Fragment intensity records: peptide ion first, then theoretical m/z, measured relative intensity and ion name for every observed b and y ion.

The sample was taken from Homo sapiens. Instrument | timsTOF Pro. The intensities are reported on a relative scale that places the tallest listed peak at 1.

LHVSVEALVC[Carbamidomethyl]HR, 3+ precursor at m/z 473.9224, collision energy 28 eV
251.150 (rel. 0.702) (b2)
286.142 (rel. 0.307) (y4++)
312.178 (rel. 0.252) (y2)
350.219 (rel. 0.378) (b3)
378.203 (rel. 0.370) (y6++)
437.251 (rel. 0.664) (b4)
472.209 (rel. 0.311) (y3)
536.319 (rel. 0.143) (b5)
571.277 (rel. 1.000) (y4)
623.324 (rel. 0.769) (b11++)
665.362 (rel. 0.874) (b6)
684.361 (rel. 0.933) (y5)
736.399 (rel. 0.878) (b7)
755.398 (rel. 1.000) (y6)
849.483 (rel. 0.193) (b8)
884.441 (rel. 0.479) (y7)
983.509 (rel. 0.538) (y8)
1070.541 (rel. 0.294) (y9)

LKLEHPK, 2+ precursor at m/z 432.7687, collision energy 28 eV
381.224 (rel. 0.588) (y3)
510.267 (rel. 1.000) (y4)
621.372 (rel. 0.503) (b5)
623.351 (rel. 0.909) (y5)
751.446 (rel. 0.680) (y6)

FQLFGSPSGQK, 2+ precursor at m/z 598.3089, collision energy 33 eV
276.134 (rel. 0.534) (b2)
389.218 (rel. 0.209) (b3)
419.225 (rel. 0.435) (y4)
516.278 (rel. 1.000) (y5)
603.310 (rel. 0.523) (y6)
660.331 (rel. 0.403) (y7)
807.400 (rel. 0.539) (y8)
920.484 (rel. 0.738) (y9)
1048.542 (rel. 0.215) (y10)

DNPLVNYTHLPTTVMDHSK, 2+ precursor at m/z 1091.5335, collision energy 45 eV
440.214 (rel. 1.000) (b4)
716.340 (rel. 0.384) (y6)
917.436 (rel. 0.918) (b8)
1015.488 (rel. 0.988) (y9)
1128.572 (rel. 0.582) (y10)
1167.579 (rel. 0.756) (b10)

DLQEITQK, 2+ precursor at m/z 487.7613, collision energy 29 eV
357.177 (rel. 0.733) (b3)
376.219 (rel. 1.000) (y3)
489.303 (rel. 0.556) (y4)
618.346 (rel. 0.452) (y5)
746.404 (rel. 0.489) (y6)

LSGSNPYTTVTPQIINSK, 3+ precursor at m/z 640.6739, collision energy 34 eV
348.188 (rel. 0.965) (y3)
400.237 (rel. 1.000) (y7++)
450.761 (rel. 0.930) (y8++)
459.220 (rel. 0.866) (b5)
461.272 (rel. 0.655) (y4)
556.273 (rel. 0.718) (b6)
702.414 (rel. 0.528) (y6)
799.467 (rel. 0.726) (y7)
921.431 (rel. 0.683) (b9)
999.583 (rel. 0.225) (y9)
1020.500 (rel. 0.218) (b10)
1100.631 (rel. 0.303) (y10)

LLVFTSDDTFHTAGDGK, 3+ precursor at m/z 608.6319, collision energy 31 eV
376.183 (rel. 0.394) (y4)
524.738 (rel. 0.180) (y10++)
548.267 (rel. 0.394) (y6)
625.768 (rel. 1.000) (y12++)
676.292 (rel. 0.296) (y13++)
685.326 (rel. 0.292) (y7)
749.826 (rel. 0.282) (y14++)
799.360 (rel. 0.313) (y15++)
933.442 (rel. 0.306) (y9)
1048.469 (rel. 0.257) (y10)
1163.496 (rel. 0.257) (y11)
1250.528 (rel. 0.246) (y12)
1351.576 (rel. 0.180) (y13)
1498.645 (rel. 0.035) (y14)

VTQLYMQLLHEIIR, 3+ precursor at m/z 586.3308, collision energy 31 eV
329.182 (rel. 0.602) (b3)
401.287 (rel. 0.739) (y3)
530.330 (rel. 0.594) (y4)
658.363 (rel. 1.000) (y10++)
667.389 (rel. 0.819) (y5)
714.905 (rel. 0.725) (y11++)
778.935 (rel. 0.942) (y12++)
780.473 (rel. 0.898) (y6)
893.557 (rel. 0.174) (y7)
1021.615 (rel. 0.225) (y8)
1152.656 (rel. 0.667) (y9)
1315.719 (rel. 0.384) (y10)

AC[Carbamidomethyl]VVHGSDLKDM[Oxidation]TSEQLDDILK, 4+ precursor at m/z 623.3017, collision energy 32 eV
373.281 (rel. 0.728) (y3)
430.212 (rel. 0.664) (b4)
488.308 (rel. 0.640) (y4)
603.335 (rel. 0.872) (y5)
665.300 (rel. 0.704) (b12++)
711.324 (rel. 1.000) (b7)
715.824 (rel. 0.816) (b13++)
716.419 (rel. 0.432) (y6)
826.351 (rel. 0.440) (b8)
939.435 (rel. 1.000) (b9)
973.520 (rel. 0.168) (y8)
1059.459 (rel. 0.584) (b19++)
1080.528 (rel. 0.480) (y19++)

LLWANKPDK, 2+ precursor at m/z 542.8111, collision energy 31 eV
359.193 (rel. 0.460) (y3)
484.292 (rel. 0.419) (b4)
487.287 (rel. 0.322) (y4)
601.330 (rel. 0.247) (y5)
672.367 (rel. 0.523) (y6)
858.447 (rel. 1.000) (y7)
971.531 (rel. 0.845) (y8)